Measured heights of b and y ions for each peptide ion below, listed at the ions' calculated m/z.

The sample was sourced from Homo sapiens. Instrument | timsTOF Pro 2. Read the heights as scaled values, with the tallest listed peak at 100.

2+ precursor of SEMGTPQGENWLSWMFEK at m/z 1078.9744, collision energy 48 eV
• 405.144 : 68.0 b4
• 423.224 : 39.5 y3
• 506.192 : 100.0 b5
• 554.264 : 70.5 y4
• 603.244 : 28.0 b6
• 731.303 : 28.0 b7
• 740.344 : 16.5 y5
• 788.324 : 25.5 b8
• 827.376 : 68.5 y6
• 917.367 : 25.0 b9
• 940.460 : 14.5 y7
• 1031.410 : 33.5 b10
• 1126.539 : 5.0 y8
• 1217.489 : 53.5 b11
• 1240.582 : 12.5 y9
• 1330.573 : 38.5 b12
• 1369.625 : 35.0 y10
• 1426.646 : 41.0 y11
• 1651.757 : 18.5 y13

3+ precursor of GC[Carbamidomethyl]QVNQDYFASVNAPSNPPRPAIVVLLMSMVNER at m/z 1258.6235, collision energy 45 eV
• 418.204 : 49.6 y3
• 687.288 : 100.0 b6
• 735.345 : 8.1 y6
• 802.315 : 65.8 b7
• 961.539 : 79.3 y17^2
• 965.378 : 53.2 b8
• 1110.603 : 39.6 y20^2
• 1146.122 : 68.5 y21^2
• 1183.484 : 66.7 b10
• 1270.516 : 63.1 b11
• 1296.193 : 54.9 y24^2
• 1486.778 : 8.1 y27^2
• 1665.342 : 27.0 y30^2

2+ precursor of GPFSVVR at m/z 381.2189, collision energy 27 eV
• 274.187 : 11.3 y2
• 302.150 : 9.8 b3
• 373.256 : 11.5 y3
• 460.288 : 100.0 y4
• 607.356 : 60.3 y5

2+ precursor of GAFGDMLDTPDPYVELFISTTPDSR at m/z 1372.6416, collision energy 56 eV
• 474.231 : 79.1 y4
• 575.278 : 70.5 y5
• 579.223 : 60.9 b6
• 676.326 : 81.0 y6
• 692.307 : 62.8 b7
• 763.358 : 100.0 y7
• 807.334 : 35.2 b8
• 876.442 : 62.8 y8
• 908.382 : 63.8 b9
• 1023.511 : 57.1 y9
• 1120.462 : 38.1 b11
• 1136.595 : 50.5 y10
• 1380.578 : 36.2 b13

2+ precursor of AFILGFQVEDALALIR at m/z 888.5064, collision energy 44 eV
• 585.408 : 100.0 y5
• 771.472 : 72.4 y7
• 777.429 : 29.8 b7
• 900.515 : 68.1 y8
• 999.583 : 52.1 y9
• 1005.540 : 27.7 b9
• 1127.642 : 23.4 y10
• 1274.710 : 40.4 y11
• 1331.732 : 9.6 y12

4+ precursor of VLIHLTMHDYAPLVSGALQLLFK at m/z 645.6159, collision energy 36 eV
• 294.181 : 22.6 y2
• 407.265 : 15.5 y3
• 463.303 : 16.8 b4
• 473.271 : 32.1 b8^2
• 520.349 : 20.3 y4
• 530.784 : 39.7 b9^2
• 576.387 : 27.4 b5
• 612.316 : 45.3 b10^2
• 647.834 : 100.0 b11^2
• 648.408 : 16.8 y5
• 677.434 : 11.3 b6
• 696.361 : 41.3 b12^2
• 752.903 : 14.0 b13^2
• 761.492 : 23.4 y6
• 832.529 : 12.4 y7
• 874.464 : 9.2 b16^2
• 886.491 : 19.5 y16^2
• 889.551 : 23.4 y8
• 909.982 : 25.8 b17^2
• 945.534 : 11.6 b8
• 976.583 : 22.1 y9
• 1060.561 : 9.5 b9
• 1075.651 : 15.0 y10
• 1294.661 : 19.7 b11

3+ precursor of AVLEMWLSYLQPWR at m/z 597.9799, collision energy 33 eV
• 361.198 : 73.3 y2
• 458.251 : 28.9 y3
• 586.310 : 83.3 y4
• 699.394 : 68.9 y5
• 730.359 : 100.0 b6
• 862.457 : 85.5 y6
• 949.489 : 47.8 y7
• 1062.573 : 45.6 y8
• 1248.652 : 91.1 y9